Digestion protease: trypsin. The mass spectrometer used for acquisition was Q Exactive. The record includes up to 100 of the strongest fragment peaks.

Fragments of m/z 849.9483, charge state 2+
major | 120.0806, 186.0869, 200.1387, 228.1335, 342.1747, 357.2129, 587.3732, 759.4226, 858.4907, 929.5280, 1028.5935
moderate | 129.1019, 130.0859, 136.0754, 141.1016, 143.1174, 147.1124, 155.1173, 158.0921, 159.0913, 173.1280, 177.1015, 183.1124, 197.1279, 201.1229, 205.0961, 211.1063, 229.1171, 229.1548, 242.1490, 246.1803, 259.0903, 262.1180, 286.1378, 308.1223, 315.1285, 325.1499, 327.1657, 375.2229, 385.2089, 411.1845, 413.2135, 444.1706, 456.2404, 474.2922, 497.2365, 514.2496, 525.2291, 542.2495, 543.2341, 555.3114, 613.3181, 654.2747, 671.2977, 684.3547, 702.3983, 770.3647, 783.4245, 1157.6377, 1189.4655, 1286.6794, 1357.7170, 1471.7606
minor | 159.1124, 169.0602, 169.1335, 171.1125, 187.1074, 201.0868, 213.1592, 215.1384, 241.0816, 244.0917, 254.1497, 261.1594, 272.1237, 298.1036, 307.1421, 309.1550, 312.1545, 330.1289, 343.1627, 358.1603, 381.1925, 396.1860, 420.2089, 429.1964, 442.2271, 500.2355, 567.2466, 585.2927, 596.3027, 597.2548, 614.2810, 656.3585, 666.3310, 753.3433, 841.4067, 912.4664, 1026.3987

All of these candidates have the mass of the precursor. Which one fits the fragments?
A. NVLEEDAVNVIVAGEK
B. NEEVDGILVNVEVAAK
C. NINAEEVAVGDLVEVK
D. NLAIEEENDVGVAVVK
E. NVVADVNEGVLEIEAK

C
Matched b and y ions: 3 for A, 2 for B, 21 for C, 4 for D and 4 for E.

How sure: near certain
Fragment ions: 200.1387 (a2) | 228.1335 (b2) | 929.5280 (y9) | 759.4226 (y7) | 342.1747 (b3) | 858.4907 (y8) | 1028.5935 (y10) | 186.0869 (internal NA) | 357.2129 (y3-H2O) | 587.3732 (y5) | 413.2135 (b4) | 1157.6377 (y11) | 315.1285 (internal NAE) | 375.2229 (y3) | 1286.6794 (y12) | 246.1803 (y2) | 1471.7606 (y14) | 1357.7170 (y13) | 444.1706 (internal NAEE) | 474.2922 (y4) | 147.1124 (y1) | 129.1019 (y1-H2O) | 201.1229 (internal EV-CO) | 143.1174 (internal VA-CO) | 385.2089 (internal VGDL) | 286.1378 (internal GDL) | 325.1499 (b3-NH3) | 229.1171 (internal EV) | 259.0903 (internal EE) | 211.1063 (b2-NH3) | 671.2977 (b6) | 158.0921 (internal NA-CO) | 130.0859 (y1-NH3) | 525.2291 (b5-NH3) | 770.3647 (b7) | 702.3983 (y6) | 654.2747 (b6-NH3) | 542.2495 (b5) | 229.1548 (y2-NH3) | 396.1860 (b4-NH3) | 343.1627 (internal AVGD) | 358.1603 (internal EEV) | 841.4067 (b8) | 429.1964 (internal AEEV) | 213.1592 (internal LV) | 330.1289 (internal AEE) | 753.3433 (b7-NH3) | 201.0868 (internal AE) | 171.1125 (internal VA) | 272.1237 (internal VGD) | 241.0816 (internal EE-H2O)